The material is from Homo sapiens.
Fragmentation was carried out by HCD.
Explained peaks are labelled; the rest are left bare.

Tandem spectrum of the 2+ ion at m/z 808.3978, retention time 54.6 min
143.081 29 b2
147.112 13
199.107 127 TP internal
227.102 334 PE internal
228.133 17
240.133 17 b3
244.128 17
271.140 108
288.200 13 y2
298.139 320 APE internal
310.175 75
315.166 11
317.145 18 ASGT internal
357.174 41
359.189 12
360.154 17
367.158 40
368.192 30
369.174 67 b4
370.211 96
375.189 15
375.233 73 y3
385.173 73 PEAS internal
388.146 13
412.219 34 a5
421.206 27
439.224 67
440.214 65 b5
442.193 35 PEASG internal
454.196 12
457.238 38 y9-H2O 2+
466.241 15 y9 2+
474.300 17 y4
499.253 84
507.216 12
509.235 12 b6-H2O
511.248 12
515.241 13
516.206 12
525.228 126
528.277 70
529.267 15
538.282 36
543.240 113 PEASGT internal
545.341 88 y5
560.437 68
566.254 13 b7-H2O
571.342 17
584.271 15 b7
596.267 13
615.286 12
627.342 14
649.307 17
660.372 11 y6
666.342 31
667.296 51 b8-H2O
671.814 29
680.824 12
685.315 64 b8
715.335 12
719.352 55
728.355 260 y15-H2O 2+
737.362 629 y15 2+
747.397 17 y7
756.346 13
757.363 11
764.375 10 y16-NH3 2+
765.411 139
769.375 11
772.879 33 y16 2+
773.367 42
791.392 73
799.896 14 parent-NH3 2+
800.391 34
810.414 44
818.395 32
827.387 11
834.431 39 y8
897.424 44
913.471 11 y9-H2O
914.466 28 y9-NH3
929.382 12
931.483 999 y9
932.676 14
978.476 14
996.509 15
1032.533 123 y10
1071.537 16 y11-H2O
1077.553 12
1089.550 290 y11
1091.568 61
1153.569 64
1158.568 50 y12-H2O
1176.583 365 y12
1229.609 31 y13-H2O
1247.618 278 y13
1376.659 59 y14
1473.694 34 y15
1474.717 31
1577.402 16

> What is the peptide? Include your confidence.
* AAPEASGTPSSDAVSRL (99%)

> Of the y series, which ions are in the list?
y2, y3, y4, y5, y6, y7, y8, y9, y10, y11, y12, y13, y14, y15 and y16.

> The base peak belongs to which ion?
At m/z 931.483 the ion is y9, which denotes the last 9 residues (PSSDAVSRL), charge 1+.

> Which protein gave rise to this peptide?
Coronin-1A (CORO1A, P31146), residues 417 to 433.

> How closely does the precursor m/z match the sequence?
The error is -2.4 ppm relative to the theoretical m/z of 808.3997.